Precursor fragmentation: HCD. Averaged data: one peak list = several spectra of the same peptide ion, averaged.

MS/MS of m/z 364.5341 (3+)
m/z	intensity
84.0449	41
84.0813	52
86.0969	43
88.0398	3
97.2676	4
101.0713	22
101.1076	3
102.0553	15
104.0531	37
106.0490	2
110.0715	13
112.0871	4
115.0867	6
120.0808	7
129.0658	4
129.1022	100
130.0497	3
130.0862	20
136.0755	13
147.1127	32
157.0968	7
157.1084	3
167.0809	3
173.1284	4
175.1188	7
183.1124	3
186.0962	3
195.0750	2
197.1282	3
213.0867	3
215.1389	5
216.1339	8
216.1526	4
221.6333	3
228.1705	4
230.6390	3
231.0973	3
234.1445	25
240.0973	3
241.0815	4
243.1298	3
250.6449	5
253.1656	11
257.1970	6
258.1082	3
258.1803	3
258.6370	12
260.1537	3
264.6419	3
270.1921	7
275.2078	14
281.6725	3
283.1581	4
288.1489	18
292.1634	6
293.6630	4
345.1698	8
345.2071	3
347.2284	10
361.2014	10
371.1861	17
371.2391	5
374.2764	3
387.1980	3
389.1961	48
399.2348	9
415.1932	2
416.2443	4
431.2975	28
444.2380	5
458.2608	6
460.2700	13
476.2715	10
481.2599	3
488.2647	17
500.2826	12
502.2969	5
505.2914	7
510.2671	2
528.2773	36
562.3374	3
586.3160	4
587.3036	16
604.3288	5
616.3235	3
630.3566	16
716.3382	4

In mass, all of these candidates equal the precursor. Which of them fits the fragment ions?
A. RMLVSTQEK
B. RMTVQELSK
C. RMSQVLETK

Select B (RMTVQELSK). Ion matches (b and y): 4 for A, 9 for B and 2 for C.

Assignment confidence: very strong, 99%
Peak assignments: 147.1127 y1; 234.1445 y2; 347.2284 y3; 476.2715 y4; 604.3288 y5; 288.1489 b2; 389.1961 b3; 488.2647 b4; 616.3235 b5; 129.1022 y1-H2O; 130.0862 y1-NH3; 216.1339 y2-H2O; 458.2608 y4-H2O; 586.3160 y5-H2O; 587.3036 y5-NH3; 293.6630 y5-H2O²⁺; 371.1861 b3-H2O; 186.0962 b3-H2O²⁺; 260.1537 a2; 361.2014 a3; 460.2700 a4; 84.0449 E-H2O immonium; 84.0813 K-NH3 immonium; 86.0969 L/I immonium; 101.0713 Q immonium; 101.1076 K immonium; 102.0553 E immonium; 104.0531 M immonium; 112.0871 R-NH3 immonium